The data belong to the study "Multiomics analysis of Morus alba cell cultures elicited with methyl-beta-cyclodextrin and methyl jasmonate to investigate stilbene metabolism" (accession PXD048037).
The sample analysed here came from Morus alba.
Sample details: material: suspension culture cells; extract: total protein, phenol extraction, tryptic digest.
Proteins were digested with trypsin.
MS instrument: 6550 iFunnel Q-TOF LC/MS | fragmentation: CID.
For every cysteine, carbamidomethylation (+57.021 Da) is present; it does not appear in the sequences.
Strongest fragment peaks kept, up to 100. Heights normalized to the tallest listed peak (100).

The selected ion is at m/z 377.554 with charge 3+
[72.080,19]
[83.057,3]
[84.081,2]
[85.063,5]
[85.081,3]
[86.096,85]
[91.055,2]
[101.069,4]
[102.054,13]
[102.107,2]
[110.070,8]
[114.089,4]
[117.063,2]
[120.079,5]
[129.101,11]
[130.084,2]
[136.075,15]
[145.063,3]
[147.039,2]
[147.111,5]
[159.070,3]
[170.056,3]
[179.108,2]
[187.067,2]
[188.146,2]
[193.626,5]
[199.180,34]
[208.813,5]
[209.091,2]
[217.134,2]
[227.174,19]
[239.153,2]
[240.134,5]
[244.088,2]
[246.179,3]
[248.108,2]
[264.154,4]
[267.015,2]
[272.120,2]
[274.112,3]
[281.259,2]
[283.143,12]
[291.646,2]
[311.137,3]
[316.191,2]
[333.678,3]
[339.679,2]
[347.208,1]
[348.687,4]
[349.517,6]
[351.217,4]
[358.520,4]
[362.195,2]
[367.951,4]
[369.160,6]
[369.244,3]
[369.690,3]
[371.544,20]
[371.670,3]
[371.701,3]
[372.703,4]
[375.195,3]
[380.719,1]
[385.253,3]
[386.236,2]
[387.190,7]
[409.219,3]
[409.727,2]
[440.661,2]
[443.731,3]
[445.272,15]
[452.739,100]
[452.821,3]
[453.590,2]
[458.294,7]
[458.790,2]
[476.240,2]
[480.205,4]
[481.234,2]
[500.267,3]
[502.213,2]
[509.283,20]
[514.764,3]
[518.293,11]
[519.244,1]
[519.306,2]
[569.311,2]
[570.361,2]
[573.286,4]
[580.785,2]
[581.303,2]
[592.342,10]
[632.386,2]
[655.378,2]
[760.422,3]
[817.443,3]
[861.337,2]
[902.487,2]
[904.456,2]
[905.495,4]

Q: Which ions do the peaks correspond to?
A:
147.11: y1
518.29: y4
316.19: y5++
760.42: y6
380.72: y6++
817.44: y7
409.22: y7++
904.46: y8
452.74: y8++
509.28: y9++
227.17: b2
500.27: b5
129.10: y1-H2O
130.08: y1-NH3
385.25: y3-H2O
386.24: y3-NH3
193.63: y3-NH3++
371.70: y6-H2O++
443.73: y8-H2O++
199.18: a2
371.54: precursor-H2O+++
84.08: immonium K-NH3
86.10: immonium L/I
101.07: immonium Q
102.05: immonium E

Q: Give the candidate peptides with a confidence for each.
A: LISGELDQKK
How sure: very high
Lower-ranked matches: nothing close

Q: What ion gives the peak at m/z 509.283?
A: For m/z 509.283, the assignment is y9++: the last 9 residues (ISGELDQKK), charge 2+.

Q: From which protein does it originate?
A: Calreticulin (L484_004111, W9RAX3, Morus notabilis), residues 118 to 127.

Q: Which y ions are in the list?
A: y1, y4, y5, y6, y7, y8 and y9.